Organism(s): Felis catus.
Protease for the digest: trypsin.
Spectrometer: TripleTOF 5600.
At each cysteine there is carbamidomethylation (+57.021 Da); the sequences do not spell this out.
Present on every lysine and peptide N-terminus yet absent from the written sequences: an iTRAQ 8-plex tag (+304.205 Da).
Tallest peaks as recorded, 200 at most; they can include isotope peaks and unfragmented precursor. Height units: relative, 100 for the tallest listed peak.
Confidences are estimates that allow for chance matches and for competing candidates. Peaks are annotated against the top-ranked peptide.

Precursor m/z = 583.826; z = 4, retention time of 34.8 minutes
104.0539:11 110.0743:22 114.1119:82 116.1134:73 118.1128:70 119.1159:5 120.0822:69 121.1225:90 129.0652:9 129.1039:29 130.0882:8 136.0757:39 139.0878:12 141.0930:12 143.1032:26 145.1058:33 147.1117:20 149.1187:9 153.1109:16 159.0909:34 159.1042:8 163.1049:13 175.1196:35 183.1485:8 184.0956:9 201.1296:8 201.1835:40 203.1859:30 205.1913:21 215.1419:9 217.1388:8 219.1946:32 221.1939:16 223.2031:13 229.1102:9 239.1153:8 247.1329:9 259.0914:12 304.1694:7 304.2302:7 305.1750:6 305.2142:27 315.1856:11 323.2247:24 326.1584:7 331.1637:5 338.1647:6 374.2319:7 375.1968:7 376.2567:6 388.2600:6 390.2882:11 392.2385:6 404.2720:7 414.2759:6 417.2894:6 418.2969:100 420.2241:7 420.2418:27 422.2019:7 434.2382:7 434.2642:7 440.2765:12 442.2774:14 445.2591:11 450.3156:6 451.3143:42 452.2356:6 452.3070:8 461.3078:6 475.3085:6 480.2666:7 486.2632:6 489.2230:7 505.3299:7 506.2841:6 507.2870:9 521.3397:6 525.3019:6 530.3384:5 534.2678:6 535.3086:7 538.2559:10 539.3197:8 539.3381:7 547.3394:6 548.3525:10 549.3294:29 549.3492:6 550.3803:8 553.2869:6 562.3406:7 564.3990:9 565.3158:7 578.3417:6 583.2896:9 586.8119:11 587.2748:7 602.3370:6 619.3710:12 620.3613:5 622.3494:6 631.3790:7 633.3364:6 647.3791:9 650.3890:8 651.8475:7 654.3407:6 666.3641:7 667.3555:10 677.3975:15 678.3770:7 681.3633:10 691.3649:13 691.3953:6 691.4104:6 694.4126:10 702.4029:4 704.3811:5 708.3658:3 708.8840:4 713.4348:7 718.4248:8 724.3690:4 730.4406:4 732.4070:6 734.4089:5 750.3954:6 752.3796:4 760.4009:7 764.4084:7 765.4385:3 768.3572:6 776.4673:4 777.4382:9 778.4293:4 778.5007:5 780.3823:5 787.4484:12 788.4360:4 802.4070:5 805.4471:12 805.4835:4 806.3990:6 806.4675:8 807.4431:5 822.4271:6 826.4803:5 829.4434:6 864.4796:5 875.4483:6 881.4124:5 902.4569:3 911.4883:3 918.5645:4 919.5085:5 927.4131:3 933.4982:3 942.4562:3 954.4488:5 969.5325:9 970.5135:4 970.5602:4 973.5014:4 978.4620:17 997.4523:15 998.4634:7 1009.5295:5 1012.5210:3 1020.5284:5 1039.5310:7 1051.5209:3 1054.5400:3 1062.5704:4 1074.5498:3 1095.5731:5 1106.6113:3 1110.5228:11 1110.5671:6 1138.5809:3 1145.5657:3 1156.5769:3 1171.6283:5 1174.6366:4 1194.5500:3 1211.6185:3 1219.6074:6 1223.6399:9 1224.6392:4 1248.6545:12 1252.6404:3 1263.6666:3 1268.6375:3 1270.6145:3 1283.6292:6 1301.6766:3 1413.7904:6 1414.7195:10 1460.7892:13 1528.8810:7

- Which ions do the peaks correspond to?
  y1 +R 175.1196 | y3 +AE 375.1968 | y4 +Y 538.2559 | y5 +K 970.5602 | y7²⁺ +SD 586.8119 | y8 +E 1301.6766 | y9 +L 1414.7195 | y10²⁺ +L 764.4084 | b1 +L 418.2969 | b2 +M 549.3294 | b3 +Q 677.3975 | b4 +Q 805.4471 | y8-H2O 1283.6292 | b4-H2O 787.4484 | b4-NH3 788.4360 | a2 521.3397 | imm. M 104.0539 | imm. Y 136.0757 | reporter 114.1119 | reporter 116.1134 | reporter 118.1128 | reporter 119.1159 | reporter 121.1225

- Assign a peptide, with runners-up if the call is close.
  LMQQLLESDKYAER
Match confidence: firm, 99%
Other contenders: nothing close

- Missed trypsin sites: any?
  1; cleavage was missed after K10.

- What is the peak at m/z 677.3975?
  m/z 677.3975 represents b3, namely the first 3 residues (LMQ), charge 1+.

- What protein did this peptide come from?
  TOG domain-containing protein (GCN1, A0ABI7ZU50), residues 1425 to 1438.